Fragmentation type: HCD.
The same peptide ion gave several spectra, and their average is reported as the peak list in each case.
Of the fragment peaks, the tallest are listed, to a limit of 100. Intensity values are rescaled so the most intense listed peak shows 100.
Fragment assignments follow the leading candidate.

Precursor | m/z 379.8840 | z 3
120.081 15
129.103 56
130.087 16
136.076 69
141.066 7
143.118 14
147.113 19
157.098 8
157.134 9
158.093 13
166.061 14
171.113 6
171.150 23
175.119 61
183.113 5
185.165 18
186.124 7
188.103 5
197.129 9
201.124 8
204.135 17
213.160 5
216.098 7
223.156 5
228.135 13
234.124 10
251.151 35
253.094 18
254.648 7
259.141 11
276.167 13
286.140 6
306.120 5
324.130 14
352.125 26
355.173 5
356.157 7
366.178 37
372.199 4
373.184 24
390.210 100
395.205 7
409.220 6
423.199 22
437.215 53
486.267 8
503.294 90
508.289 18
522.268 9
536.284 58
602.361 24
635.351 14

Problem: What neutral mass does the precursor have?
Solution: The expression (m/z − 1.00728) × 3 evaluates to 1136.630 Da.

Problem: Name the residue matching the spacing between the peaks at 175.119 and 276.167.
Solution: The residue mass of threonine (T) is 101.048, which matches the gap of 101.048.

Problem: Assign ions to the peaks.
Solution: 390.210 -> y3+, 503.294 -> y4+, 175.119 -> y1+, 536.284 -> b5+, 437.215 -> b4+, 366.178 -> b3+, 251.151 -> b2+, 373.184 -> y3-NH3+, 602.361 -> y5+, 423.199 -> HDAV internal, 508.289 -> a5+, 253.094 -> HD internal, 185.165 -> VI-CO internal, 324.130 -> HDA internal, 143.118 -> AV-CO internal, 635.351 -> b6+, 228.135 -> IN internal, 276.167 -> y2+, 158.093 -> y1-NH3+, 259.141 -> y2-NH3+, 486.267 -> y4-NH3+, 216.098 -> NT internal, 171.113 -> AV internal, 409.220 -> a4+, 286.140 -> DAV internal, 223.156 -> a2+, 213.160 -> VI internal, 188.103 -> NT-CO internal, 372.199 -> y3-H2O+

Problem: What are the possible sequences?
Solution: IHDAVVINTR (confidence 99%)

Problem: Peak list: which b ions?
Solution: b2, b3, b4, b5 and b6.